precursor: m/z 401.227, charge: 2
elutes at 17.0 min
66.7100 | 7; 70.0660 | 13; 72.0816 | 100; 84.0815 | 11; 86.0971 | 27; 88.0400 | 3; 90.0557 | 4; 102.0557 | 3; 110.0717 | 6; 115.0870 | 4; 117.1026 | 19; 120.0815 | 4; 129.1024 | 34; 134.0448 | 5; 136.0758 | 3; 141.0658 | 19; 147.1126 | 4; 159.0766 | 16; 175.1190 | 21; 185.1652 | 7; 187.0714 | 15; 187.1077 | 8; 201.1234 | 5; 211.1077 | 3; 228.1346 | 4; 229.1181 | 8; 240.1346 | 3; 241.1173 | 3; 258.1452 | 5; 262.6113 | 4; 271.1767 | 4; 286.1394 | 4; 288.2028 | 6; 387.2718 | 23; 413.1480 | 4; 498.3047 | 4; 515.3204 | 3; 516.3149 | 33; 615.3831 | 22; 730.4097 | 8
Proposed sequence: ADVEIVR - tentative, 45%; else AVDEIVR - doubtful, 25%
Observed mass: 800.439 Da
Marked peaks, taking the likeliest candidate: 72.0816 V immonium | 86.0971 L/I immonium | 88.0400 D immonium | 102.0557 E immonium | 159.0766 a2 | 175.1190 y1 | 187.0714 b2 | 201.1234 int(VE-CO) | 211.1077 int(VE-H2O) | 229.1181 int(VE) | 258.1452 a3 | 286.1394 b3 | 387.2718 y3 | 498.3047 y4-H2O | 516.3149 y4 | 615.3831 y5 | 730.4097 y6

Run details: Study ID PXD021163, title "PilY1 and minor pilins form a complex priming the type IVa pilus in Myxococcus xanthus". Species of origin: Myxococcus xanthus DK 1622. Conditions of this sample: strain: DK1622 derivative. Digestion was done with trypsin. Acquisition was done on Q Exactive.